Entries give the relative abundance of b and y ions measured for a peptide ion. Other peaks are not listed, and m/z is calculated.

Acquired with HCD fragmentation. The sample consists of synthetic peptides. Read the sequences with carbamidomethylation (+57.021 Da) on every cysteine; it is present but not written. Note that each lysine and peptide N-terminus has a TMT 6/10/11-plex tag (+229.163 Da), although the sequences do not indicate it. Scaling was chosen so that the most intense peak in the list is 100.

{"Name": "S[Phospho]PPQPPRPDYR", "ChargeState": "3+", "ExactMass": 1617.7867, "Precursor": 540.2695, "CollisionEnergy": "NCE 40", "peakList": [[175.119,17,"y(1)"],[338.182,100,"y(2)"],[397.169,15,"b(1)"],[450.738,6,"y(7)^2"],[550.262,5,"y(4)"],[563.294,12,"y(9)^2"],[611.820,16,"y(10)^2"],[641.313,4,"b(9)^2"],[719.333,2,"b(4)"],[900.469,2,"y(7)"],[1028.527,1,"y(8)"],[1125.580,1,"y(9)"]]}

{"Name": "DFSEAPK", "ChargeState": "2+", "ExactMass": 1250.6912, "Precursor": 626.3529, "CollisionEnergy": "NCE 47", "peakList": [[345.197,88,"b(1)"],[376.276,38,"y(1)"],[473.328,100,"y(2)"],[492.266,25,"b(2)"],[544.366,19,"y(3)"],[579.298,34,"b(3)"],[673.408,3,"y(4)"],[708.340,69,"b(4)"],[760.440,6,"y(5)"],[779.377,20,"b(5)"],[907.509,4,"y(6)"]]}

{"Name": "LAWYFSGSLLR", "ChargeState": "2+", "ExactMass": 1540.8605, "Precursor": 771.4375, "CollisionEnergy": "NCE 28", "peakList": [[175.119,59,"y(1)"],[288.203,5,"y(2)"],[343.254,100,"b(1)"],[414.291,76,"b(2)"],[545.341,7,"y(5)"],[600.371,37,"b(3)"],[632.373,11,"y(6)"],[763.434,35,"b(4)"],[779.441,29,"y(7)"],[910.502,15,"b(5)"],[942.504,28,"y(8)"],[1128.584,40,"y(9)"],[1141.588,12,"b(8)"],[1199.621,48,"y(10)"],[1254.672,12,"b(9)"],[1367.756,13,"b(10)"]]}